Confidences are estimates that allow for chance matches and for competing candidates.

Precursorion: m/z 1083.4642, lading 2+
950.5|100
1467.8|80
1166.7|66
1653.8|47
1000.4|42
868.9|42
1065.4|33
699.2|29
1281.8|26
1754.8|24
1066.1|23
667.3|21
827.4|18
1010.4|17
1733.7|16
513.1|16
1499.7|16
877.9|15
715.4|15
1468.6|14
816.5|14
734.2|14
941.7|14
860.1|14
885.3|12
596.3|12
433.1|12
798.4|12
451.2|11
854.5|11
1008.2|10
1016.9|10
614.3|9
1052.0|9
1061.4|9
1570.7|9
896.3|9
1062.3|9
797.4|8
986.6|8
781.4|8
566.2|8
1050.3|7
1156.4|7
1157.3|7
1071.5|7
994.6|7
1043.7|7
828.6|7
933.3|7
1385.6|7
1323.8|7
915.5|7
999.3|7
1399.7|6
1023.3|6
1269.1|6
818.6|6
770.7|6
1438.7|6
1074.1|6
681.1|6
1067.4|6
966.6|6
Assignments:
513.1 y(4)
699.2 y(5)
885.3 y(7)
1000.4 y(8)
1156.4 y(10)
1385.6 y(12)
1499.7 y(13)
1570.7 y(14)
1733.7 y(15)
433.1 b(1)
596.3 b(2)
667.3 b(3)
781.4 b(4)
896.3 b(5)
1010.4 b(6)
1067.4 b(7)
1166.7 b(8)
1281.8 b(9)
1467.8 b(11)
1653.8 b(12)
1754.8 b(13)
681.1 y(5)-H2O
1050.3 b(7)-NH3
1468.6 b(11) 13C
Call: (tmtpro)-QYANDNGVDGEWTYDD (0.99)
PTMs: a TMTpro tag on the N-terminus; Chemical formula: C87[13C]7H129N21[15N]2O36; Error: -0.4 ppm; Bonds covered: 12 of 15; From protein: Immunoglobulin G-binding protein G (spg, P06654); Residues: 258-273; Taxon: Streptococcus sp.; Measured neutral mass: 2164.914 Da; Termini: one end was not made by the enzyme; Residues the ladder does not order: G10-E11, Y14-D16

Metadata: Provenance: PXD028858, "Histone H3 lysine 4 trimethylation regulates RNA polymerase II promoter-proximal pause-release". Species: Mus musculus. The sample: strain: E14 embryonic stem cells, DPY30-mAID; material: cells; extract: immunoprecipitate; mixed conditions: vehicle (DMSO) 0 h and auxin 8 h; anti-RNA polymerase II and IgG control pull-downs. Proteins were proteolysed with trypsin. Instrument: Orbitrap Fusion Lumos; fragmentation: CID. MS2 resolution: low (0.5 m/z tolerance).